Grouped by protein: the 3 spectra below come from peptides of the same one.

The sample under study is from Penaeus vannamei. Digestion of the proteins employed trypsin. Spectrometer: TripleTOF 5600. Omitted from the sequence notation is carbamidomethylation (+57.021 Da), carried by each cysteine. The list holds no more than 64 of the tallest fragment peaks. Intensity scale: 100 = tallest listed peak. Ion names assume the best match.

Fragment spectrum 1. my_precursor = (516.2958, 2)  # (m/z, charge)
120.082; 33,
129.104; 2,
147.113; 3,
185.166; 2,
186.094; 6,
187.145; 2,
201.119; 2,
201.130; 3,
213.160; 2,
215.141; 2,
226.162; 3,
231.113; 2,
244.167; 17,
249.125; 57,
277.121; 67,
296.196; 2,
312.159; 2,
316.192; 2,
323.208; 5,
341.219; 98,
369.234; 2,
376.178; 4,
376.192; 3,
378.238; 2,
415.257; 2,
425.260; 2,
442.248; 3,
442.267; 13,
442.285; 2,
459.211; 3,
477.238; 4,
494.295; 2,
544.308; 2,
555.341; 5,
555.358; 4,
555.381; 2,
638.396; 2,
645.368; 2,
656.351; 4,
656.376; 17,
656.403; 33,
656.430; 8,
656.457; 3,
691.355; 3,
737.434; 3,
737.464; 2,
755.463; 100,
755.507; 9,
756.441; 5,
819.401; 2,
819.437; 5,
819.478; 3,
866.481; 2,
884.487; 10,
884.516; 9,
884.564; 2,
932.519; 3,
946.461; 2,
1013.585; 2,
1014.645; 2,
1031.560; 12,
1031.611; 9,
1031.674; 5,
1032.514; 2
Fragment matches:
m/z 147.11: y1 +K
m/z 244.17: y2 +P
m/z 341.22: y3 +P
m/z 442.27: y4 +T
m/z 555.36: y5 +L
m/z 656.40: y6 +T
m/z 755.46: y7 +V
m/z 378.24: y7^2+
m/z 884.52: y8 +E
m/z 277.12: b2 +FE
m/z 376.19: b3 +V
m/z 477.24: b4 +T
m/z 691.36: b6 +LT
m/z 129.10: y1-H2O
m/z 323.21: y3-H2O
m/z 638.40: y6-H2O
m/z 737.46: y7-H2O
m/z 369.23: y7-H2O^2+
m/z 249.13: a2
m/z 187.15: internal TL-CO
m/z 215.14: internal TL
m/z 415.26: internal VTLT
m/z 120.08: immonium F
Matches:
* FEVTLTPPK, 90%

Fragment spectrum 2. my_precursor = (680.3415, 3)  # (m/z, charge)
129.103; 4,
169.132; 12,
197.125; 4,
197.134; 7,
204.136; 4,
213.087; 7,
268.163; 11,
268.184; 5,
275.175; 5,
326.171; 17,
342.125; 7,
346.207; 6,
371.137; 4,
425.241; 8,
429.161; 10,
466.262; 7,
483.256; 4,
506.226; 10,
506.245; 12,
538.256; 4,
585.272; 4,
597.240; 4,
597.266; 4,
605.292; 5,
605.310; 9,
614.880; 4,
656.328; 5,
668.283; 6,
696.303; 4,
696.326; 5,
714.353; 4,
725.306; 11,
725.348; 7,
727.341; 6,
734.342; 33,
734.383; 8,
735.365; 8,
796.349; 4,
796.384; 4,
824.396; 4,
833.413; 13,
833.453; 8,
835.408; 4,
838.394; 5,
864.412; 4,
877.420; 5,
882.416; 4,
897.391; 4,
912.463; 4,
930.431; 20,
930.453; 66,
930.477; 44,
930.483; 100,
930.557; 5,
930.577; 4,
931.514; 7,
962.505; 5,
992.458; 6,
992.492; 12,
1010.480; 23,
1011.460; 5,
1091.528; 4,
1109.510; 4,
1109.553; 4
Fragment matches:
m/z 204.14: y2 +GK
m/z 275.18: y3 +A
m/z 346.21: y4 +A
m/z 506.25: y5 +C
m/z 605.31: y6 +V
m/z 734.34: y7 +E
m/z 833.41: y8 +V
m/z 930.48: y9 +P
m/z 877.42: y18^2+
m/z 882.42: b9
m/z 1010.48: b11 +AG
m/z 1109.55: b12 +V
m/z 129.10: y1-H2O
m/z 912.46: y9-H2O
m/z 268.16: b3-H2O
m/z 696.33: b7-H2O
m/z 864.41: b9-H2O
m/z 992.46: b11-H2O
m/z 1091.53: b12-H2O
m/z 326.17: internal LPD
m/z 425.24: internal VPVE
m/z 429.16: internal PDES
m/z 585.27: internal PVEVC
Matches:
* ATLPDESPAAGVPVEVCAAGK, 99%

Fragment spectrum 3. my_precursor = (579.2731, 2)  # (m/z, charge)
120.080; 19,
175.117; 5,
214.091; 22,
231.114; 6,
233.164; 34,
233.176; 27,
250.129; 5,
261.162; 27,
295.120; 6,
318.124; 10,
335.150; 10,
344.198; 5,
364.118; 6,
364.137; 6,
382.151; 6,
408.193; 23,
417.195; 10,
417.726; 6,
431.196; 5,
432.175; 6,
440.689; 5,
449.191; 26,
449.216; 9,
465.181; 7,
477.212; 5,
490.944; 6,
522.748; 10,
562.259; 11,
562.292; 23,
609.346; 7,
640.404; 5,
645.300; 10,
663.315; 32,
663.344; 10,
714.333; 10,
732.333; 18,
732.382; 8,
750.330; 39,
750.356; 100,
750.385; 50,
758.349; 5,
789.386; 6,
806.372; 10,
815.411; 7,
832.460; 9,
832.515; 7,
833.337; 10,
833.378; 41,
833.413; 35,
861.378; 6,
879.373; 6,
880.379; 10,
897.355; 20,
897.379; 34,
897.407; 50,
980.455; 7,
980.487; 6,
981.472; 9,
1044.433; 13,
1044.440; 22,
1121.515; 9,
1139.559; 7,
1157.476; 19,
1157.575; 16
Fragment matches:
m/z 175.12: y1 +R
m/z 335.15: y2 +C
m/z 449.19: y3 +N
m/z 663.32: y5 +TL
m/z 750.36: y6 +S
m/z 897.38: y7 +M(ox)
m/z 1044.44: y8 +F
m/z 261.16: b2 +IF
m/z 408.19: b3 +M(ox)
m/z 318.12: y2-NH3
m/z 645.30: y5-H2O
m/z 732.33: y6-H2O
m/z 879.37: y7-H2O
m/z 880.38: y7-NH3
m/z 440.69: y7-NH3^2+
m/z 980.46: y8-CH4SO
m/z 477.21: b4-H2O
m/z 806.37: b7-NH3
m/z 233.16: a2
m/z 120.08: immonium F
Matches:
* IFM(ox)STLNCR, 99%

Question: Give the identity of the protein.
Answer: TEP1-F (C7M84_021514, A0A3R7PBU1).

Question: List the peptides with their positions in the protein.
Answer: FEVTLTPPK (361-369), ATLPDESPAAGVPVEVCAAGK (492-512), IFMSTLNCR (536-544).

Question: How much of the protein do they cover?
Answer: Of 810 residues, they cover 39 (5%).